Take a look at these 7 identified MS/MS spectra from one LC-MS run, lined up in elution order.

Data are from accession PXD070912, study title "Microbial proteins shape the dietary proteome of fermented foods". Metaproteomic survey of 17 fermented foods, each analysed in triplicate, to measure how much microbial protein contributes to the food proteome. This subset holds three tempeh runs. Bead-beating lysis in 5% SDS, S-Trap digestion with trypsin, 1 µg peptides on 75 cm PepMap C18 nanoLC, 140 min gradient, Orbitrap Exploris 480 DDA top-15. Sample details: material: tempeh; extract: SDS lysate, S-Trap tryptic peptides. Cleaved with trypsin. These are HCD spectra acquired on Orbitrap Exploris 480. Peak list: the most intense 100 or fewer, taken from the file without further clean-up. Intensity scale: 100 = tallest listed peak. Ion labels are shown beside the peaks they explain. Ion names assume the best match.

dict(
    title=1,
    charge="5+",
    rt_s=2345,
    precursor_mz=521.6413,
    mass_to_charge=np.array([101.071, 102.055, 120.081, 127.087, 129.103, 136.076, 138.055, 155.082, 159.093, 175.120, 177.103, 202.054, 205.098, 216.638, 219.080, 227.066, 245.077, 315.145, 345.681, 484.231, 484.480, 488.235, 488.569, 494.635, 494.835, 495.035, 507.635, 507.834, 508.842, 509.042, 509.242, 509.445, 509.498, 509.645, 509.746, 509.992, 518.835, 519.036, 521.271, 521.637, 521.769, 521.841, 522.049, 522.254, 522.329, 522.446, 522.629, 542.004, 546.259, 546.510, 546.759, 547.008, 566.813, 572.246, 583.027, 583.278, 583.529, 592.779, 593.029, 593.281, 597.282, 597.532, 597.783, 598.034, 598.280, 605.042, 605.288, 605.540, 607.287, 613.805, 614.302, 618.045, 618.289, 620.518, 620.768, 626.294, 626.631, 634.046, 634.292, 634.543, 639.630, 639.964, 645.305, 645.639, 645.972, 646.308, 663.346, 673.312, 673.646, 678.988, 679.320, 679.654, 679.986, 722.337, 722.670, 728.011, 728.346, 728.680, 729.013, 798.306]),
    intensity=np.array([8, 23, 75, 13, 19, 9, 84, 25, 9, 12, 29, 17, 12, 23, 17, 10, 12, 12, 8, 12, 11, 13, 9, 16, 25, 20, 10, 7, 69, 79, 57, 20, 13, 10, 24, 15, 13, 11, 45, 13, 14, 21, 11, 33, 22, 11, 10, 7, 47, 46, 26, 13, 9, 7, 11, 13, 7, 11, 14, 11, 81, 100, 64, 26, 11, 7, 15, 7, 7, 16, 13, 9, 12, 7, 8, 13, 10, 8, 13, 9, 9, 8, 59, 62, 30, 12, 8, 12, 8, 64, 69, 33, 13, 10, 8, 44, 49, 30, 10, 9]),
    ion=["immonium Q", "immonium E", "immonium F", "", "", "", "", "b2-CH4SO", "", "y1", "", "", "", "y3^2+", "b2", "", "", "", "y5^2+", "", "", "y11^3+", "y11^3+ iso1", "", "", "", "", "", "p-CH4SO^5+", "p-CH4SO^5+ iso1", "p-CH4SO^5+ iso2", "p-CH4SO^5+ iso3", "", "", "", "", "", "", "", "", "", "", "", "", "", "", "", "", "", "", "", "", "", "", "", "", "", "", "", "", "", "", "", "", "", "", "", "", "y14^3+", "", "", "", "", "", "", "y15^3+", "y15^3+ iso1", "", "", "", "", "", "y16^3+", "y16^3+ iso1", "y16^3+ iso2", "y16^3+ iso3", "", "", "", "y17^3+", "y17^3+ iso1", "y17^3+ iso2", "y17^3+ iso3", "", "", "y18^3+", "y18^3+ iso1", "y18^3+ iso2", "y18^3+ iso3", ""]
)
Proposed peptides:
* AM(ox)GFFTGGNKDQTREEEEETRR 99%

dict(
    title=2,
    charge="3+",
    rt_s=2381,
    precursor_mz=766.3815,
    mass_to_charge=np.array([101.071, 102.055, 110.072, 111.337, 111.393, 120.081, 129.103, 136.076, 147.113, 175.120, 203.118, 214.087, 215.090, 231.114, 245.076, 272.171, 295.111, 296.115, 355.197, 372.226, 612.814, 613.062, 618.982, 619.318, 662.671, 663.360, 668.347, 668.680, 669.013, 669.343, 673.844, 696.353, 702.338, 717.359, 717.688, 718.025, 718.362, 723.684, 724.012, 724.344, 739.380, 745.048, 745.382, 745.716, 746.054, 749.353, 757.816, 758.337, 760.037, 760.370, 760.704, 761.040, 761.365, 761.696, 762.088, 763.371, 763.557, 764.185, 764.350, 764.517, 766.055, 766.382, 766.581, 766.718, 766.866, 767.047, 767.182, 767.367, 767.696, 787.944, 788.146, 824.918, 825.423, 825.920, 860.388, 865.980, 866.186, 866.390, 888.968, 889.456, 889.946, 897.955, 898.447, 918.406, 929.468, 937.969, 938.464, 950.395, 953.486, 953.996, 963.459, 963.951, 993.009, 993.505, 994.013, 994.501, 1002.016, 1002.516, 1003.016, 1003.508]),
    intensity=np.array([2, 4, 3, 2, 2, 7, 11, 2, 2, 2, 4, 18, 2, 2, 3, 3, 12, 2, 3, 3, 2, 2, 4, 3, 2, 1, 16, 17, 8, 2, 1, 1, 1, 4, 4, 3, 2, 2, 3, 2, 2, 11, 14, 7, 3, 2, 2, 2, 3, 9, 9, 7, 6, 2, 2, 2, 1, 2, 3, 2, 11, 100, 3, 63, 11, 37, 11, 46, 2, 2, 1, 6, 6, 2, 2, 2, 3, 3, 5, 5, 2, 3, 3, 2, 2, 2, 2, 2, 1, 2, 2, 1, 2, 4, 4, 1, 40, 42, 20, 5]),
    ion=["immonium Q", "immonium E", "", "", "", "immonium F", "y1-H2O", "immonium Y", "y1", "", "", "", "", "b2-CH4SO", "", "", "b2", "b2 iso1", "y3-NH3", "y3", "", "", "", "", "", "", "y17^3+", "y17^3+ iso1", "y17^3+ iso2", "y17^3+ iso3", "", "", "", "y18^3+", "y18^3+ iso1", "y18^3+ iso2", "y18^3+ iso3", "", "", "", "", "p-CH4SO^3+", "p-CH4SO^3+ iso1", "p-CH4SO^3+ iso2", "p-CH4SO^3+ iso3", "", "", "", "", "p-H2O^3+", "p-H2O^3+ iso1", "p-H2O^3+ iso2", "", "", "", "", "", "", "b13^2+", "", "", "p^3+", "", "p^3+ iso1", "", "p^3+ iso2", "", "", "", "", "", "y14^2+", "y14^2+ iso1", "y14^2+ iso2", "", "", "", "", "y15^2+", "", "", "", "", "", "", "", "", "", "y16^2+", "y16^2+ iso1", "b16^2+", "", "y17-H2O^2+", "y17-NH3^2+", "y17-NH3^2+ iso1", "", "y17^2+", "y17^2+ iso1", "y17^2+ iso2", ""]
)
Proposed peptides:
* FM(ox)PEKGSAEYEELRKNPQK 99%

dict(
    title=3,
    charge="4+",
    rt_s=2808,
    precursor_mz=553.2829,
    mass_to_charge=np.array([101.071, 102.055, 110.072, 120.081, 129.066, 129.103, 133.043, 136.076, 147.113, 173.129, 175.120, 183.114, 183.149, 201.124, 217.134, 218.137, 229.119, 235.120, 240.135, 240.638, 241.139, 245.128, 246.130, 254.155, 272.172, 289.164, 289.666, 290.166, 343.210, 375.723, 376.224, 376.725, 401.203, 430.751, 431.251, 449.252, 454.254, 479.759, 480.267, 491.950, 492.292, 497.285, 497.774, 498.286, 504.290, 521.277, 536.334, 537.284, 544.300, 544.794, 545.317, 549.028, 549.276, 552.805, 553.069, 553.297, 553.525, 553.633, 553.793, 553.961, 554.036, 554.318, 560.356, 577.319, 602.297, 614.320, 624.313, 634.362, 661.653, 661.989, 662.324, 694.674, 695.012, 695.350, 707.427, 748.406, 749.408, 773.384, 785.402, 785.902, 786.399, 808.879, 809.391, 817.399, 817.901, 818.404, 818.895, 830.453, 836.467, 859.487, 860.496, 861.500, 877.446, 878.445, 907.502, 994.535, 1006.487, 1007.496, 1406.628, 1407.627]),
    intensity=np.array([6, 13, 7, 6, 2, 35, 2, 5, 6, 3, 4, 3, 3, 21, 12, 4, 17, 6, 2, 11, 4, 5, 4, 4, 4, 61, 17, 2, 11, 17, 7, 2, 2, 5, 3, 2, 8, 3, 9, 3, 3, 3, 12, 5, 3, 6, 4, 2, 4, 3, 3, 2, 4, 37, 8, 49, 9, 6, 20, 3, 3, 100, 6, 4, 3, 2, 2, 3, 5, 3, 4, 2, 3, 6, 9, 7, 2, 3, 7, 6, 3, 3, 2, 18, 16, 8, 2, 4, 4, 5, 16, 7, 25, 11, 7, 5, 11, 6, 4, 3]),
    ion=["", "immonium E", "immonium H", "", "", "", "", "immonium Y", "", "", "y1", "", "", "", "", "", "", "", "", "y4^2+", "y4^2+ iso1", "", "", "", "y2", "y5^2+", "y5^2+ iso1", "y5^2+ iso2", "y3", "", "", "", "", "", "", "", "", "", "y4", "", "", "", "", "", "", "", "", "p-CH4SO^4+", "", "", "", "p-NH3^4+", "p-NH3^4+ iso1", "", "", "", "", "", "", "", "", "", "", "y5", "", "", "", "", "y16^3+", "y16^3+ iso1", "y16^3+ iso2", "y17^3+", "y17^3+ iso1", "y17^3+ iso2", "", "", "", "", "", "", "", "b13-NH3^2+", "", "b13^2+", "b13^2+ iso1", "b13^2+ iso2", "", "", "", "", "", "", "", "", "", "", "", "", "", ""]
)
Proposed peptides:
* KVNLERPM(ox)YLEEDPHAPR 99%

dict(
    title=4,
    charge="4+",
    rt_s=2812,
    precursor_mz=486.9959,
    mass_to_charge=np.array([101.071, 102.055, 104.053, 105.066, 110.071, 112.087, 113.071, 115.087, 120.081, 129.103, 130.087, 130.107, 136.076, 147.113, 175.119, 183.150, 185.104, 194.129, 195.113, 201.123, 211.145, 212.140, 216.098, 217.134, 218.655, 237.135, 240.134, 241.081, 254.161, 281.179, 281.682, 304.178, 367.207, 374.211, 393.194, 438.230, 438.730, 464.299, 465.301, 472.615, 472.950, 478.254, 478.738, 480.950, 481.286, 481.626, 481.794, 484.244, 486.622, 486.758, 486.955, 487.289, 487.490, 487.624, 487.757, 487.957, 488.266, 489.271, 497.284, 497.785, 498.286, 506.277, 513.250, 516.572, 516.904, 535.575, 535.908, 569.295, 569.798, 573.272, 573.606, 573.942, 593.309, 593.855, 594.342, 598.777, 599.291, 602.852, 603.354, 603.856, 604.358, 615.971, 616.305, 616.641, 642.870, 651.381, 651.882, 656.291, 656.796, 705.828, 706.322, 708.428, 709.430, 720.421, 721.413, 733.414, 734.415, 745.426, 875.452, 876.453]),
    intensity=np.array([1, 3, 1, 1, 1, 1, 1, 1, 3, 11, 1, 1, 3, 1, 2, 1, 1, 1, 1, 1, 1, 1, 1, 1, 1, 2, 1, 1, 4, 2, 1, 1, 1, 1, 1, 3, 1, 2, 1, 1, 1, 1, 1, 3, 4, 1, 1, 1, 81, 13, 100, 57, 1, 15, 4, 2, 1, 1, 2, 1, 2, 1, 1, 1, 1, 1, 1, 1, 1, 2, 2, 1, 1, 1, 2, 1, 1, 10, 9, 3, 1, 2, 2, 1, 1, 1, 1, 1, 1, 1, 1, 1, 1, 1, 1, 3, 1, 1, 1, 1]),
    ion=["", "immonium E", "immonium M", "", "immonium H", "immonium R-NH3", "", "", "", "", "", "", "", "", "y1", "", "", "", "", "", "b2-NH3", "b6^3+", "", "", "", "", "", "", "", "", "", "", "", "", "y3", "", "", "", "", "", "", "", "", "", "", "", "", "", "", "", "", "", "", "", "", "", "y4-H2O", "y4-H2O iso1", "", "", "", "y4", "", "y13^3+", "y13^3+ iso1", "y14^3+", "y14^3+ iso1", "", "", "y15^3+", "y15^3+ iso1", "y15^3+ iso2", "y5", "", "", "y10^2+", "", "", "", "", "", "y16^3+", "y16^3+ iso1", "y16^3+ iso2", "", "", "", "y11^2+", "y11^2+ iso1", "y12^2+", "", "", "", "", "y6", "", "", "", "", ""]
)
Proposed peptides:
* VKLGHVDC(cam)DAEKSLMSR 90%

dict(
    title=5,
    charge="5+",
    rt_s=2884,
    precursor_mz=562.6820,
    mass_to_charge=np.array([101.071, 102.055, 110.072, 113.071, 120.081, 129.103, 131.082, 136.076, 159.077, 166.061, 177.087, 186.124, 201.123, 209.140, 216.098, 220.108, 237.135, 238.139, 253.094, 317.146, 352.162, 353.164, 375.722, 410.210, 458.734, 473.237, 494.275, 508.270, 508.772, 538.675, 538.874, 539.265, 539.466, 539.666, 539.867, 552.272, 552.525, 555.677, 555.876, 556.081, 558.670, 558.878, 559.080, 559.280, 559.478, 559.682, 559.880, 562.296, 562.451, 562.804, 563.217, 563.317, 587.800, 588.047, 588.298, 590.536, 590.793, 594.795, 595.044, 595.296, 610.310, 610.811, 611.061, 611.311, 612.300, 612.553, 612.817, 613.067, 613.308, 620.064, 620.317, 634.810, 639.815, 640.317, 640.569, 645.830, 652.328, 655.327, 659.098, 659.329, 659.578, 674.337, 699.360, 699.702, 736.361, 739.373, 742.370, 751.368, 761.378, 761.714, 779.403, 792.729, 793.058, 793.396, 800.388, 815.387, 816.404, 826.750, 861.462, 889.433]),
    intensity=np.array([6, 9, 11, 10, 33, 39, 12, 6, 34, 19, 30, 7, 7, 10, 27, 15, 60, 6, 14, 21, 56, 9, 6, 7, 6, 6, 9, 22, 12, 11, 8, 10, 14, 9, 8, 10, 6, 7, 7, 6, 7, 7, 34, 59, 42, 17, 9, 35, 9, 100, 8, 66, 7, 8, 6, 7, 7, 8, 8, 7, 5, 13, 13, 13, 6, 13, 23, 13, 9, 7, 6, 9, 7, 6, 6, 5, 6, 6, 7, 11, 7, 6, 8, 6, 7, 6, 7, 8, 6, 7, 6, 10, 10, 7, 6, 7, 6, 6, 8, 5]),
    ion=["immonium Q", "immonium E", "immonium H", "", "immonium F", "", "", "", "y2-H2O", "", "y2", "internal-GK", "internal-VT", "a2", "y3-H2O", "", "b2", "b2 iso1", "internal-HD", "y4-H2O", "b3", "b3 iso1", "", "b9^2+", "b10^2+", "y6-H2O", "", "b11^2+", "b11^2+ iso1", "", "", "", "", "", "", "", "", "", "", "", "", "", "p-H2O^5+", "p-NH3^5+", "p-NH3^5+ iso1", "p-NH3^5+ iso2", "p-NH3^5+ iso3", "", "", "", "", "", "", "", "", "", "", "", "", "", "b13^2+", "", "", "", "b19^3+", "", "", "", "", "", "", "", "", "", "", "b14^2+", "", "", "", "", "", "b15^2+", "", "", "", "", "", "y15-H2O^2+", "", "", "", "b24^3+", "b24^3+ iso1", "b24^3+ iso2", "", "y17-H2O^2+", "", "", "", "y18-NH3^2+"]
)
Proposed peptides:
* VHDPAGKGGPVFGAGKDEDKQDLGVTGTG 99%

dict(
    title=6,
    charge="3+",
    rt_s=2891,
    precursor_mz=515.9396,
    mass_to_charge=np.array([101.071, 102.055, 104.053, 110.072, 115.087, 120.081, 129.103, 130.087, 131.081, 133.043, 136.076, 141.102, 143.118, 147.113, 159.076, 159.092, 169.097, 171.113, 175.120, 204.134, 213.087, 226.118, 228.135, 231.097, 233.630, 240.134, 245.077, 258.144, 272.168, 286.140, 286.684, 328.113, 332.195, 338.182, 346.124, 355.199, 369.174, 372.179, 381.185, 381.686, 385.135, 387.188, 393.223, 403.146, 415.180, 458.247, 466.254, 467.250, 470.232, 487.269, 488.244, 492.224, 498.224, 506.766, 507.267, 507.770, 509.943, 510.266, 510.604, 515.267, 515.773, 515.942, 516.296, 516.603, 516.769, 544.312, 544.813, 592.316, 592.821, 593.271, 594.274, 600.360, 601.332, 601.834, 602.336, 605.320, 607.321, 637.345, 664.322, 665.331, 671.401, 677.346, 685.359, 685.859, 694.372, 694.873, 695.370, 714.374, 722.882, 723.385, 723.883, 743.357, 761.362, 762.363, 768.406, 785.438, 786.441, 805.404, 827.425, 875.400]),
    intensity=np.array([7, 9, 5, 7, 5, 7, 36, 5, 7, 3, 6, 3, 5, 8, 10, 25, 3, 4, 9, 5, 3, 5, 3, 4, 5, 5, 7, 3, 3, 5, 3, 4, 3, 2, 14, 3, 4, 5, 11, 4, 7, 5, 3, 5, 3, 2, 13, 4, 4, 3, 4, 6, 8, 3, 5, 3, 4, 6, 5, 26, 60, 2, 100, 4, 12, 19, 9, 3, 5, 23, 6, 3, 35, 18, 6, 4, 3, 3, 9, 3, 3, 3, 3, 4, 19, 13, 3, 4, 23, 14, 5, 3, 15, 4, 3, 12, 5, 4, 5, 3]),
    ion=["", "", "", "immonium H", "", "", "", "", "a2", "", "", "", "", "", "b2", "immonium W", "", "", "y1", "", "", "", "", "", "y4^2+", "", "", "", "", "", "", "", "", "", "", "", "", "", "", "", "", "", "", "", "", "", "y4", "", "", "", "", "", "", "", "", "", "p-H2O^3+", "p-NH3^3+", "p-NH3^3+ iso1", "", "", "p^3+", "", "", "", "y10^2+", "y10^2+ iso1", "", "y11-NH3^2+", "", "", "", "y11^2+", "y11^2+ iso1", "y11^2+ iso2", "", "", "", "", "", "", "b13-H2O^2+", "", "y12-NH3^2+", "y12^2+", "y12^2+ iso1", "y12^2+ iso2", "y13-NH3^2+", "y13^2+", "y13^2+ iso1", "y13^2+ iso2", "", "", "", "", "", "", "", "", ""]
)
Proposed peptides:
* TGWNGPRLPTPGHR 99%

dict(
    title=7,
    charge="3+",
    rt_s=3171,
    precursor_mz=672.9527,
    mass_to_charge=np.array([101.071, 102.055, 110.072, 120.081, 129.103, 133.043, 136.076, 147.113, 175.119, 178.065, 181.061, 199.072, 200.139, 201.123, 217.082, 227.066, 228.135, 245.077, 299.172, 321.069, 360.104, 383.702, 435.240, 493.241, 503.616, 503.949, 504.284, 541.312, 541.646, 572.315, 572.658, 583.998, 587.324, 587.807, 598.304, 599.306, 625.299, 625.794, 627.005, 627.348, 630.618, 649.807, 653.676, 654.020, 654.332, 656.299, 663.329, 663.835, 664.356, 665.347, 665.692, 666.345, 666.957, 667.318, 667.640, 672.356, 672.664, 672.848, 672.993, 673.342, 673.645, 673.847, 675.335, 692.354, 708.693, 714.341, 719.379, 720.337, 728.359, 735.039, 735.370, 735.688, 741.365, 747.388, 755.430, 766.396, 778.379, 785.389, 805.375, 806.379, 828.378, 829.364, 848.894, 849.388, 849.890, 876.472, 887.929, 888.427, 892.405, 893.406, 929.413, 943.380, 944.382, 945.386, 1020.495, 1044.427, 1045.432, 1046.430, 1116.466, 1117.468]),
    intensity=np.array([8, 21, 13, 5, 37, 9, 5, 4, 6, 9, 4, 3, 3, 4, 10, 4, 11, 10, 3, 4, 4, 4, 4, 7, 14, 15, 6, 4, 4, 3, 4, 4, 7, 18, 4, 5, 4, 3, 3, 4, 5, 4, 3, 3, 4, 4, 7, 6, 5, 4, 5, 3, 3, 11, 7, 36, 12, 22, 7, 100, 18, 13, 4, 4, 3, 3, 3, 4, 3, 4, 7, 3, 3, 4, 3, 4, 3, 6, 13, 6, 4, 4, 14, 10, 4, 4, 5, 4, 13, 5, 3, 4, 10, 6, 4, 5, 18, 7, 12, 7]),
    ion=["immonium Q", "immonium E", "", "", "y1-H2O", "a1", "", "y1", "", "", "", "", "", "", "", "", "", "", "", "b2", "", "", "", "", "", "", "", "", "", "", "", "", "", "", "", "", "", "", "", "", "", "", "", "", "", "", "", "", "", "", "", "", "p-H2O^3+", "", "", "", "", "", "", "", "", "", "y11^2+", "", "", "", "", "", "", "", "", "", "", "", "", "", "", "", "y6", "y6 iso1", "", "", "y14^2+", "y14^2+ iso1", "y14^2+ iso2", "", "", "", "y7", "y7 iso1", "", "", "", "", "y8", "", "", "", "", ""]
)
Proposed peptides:
* C(cam)C(cam)SEMSELKSPIC(cam)QC(cam)K 90%